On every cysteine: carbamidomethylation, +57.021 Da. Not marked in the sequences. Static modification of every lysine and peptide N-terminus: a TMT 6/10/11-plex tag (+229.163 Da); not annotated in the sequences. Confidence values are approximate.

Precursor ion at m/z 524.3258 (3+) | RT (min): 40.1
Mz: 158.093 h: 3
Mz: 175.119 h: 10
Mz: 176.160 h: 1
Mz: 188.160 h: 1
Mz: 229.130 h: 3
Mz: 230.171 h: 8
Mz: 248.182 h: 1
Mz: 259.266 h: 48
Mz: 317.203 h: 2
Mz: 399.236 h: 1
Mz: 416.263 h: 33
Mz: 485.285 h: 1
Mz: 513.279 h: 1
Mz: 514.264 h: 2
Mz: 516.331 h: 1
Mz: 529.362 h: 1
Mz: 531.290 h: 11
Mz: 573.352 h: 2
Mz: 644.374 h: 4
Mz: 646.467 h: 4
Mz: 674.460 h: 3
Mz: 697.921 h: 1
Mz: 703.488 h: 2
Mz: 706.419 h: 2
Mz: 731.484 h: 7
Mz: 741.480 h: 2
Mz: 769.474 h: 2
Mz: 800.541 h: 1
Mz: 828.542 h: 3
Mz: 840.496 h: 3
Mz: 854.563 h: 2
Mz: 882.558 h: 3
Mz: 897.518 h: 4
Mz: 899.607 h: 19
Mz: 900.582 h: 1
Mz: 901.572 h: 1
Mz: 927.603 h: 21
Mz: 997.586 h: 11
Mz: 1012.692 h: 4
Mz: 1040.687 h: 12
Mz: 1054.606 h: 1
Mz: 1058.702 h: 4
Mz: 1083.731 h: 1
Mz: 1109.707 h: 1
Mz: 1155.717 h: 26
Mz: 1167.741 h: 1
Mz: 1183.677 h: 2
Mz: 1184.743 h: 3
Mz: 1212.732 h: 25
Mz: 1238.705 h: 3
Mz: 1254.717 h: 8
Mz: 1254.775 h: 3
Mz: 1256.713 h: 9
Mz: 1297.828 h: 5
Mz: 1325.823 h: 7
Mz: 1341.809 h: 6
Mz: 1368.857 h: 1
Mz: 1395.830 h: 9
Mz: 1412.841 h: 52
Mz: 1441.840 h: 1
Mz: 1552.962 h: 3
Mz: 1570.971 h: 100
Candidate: SKGPVIN[Deamidated]GLAR
Reliability: firm
Modified residues: deamidation on N7 | Elemental formula: C64[13C]8H125N17[15N]2O19 | Backbone bonds with an ion: 10 of 10
Peak identities:
Mz: 158.093 h: 3 ann: y1-NH3
Mz: 175.119 h: 10 ann: y1
Mz: 176.160 h: 1 ann: ?
Mz: 188.160 h: 1 ann: ?
Mz: 229.130 h: 3 ann: y2-NH3
Mz: 230.171 h: 8 ann: tag ion
Mz: 248.182 h: 1 ann: ?
Mz: 259.266 h: 48 ann: ?
Mz: 317.203 h: 2 ann: b1
Mz: 399.236 h: 1 ann: y4-NH3
Mz: 416.263 h: 33 ann: y4
Mz: 485.285 h: 1 ann: ?
Mz: 513.279 h: 1 ann: ?
Mz: 514.264 h: 2 ann: y5-NH3
Mz: 516.331 h: 1 ann: ?
Mz: 529.362 h: 1 ann: ?
Mz: 531.290 h: 11 ann: y5
Mz: 573.352 h: 2 ann: ?
Mz: 644.374 h: 4 ann: y6
Mz: 646.467 h: 4 ann: a2
Mz: 674.460 h: 3 ann: b2
Mz: 697.921 h: 1 ann: ?
Mz: 703.488 h: 2 ann: a3
Mz: 706.419 h: 2 ann: ?
Mz: 731.484 h: 7 ann: b3
Mz: 741.480 h: 2 ann: ?
Mz: 769.474 h: 2 ann: ?
Mz: 800.541 h: 1 ann: a4
Mz: 828.542 h: 3 ann: b4
Mz: 840.496 h: 3 ann: y8
Mz: 854.563 h: 2 ann: ?
Mz: 882.558 h: 3 ann: ?
Mz: 897.518 h: 4 ann: y9
Mz: 899.607 h: 19 ann: a5
Mz: 900.582 h: 1 ann: ?
Mz: 901.572 h: 1 ann: ?
Mz: 927.603 h: 21 ann: b5
Mz: 997.586 h: 11 ann: ?
Mz: 1012.692 h: 4 ann: a6
Mz: 1040.687 h: 12 ann: b6
Mz: 1054.606 h: 1 ann: ?
Mz: 1058.702 h: 4 ann: ?
Mz: 1083.731 h: 1 ann: ?
Mz: 1109.707 h: 1 ann: ?
Mz: 1155.717 h: 26 ann: b7
Mz: 1167.741 h: 1 ann: ?
Mz: 1183.677 h: 2 ann: ?
Mz: 1184.743 h: 3 ann: a8
Mz: 1212.732 h: 25 ann: b8
Mz: 1238.705 h: 3 ann: ?
Mz: 1254.717 h: 8 ann: ?
Mz: 1254.775 h: 3 ann: y10
Mz: 1256.713 h: 9 ann: ?
Mz: 1297.828 h: 5 ann: a9
Mz: 1325.823 h: 7 ann: b9
Mz: 1341.809 h: 6 ann: ?
Mz: 1368.857 h: 1 ann: ?
Mz: 1395.830 h: 9 ann: ?
Mz: 1412.841 h: 52 ann: ?
Mz: 1441.840 h: 1 ann: ?
Mz: 1552.962 h: 3 ann: ?
Mz: 1570.971 h: 100 ann: parent

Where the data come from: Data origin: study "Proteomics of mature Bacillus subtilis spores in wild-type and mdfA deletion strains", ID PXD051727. Sample from Bacillus subtilis PY79. Experimental condition: strain: PY79; material: mature spores; extract: high pH reversed-phase peptide fraction; fraction: 6. Enzyme used for proteolysis: trypsin. Mass spectrometer: Orbitrap Fusion.